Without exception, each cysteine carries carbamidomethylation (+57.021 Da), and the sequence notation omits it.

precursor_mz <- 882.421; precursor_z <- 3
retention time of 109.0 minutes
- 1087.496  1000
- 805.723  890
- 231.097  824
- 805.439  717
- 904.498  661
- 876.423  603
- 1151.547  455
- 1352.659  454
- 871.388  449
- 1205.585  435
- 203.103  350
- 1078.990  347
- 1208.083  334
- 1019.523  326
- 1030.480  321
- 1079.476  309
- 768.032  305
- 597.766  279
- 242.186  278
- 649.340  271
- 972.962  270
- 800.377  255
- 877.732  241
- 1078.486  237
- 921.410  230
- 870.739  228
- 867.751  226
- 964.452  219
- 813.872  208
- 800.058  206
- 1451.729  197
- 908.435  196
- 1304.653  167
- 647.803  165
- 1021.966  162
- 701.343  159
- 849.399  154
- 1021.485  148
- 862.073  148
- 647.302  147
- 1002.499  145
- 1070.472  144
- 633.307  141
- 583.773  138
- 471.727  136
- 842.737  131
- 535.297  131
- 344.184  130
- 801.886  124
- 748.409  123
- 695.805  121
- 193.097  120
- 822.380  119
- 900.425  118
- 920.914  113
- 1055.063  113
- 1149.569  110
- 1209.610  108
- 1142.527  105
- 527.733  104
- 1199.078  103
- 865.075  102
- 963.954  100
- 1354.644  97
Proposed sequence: unidentified
Neutral mass: 2644.241 Da

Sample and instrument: The biological source of the sample is Bacillus atrophaeus ATCC 9372. The digesting enzyme was trypsin. Spectra were acquired on Q Exactive HF.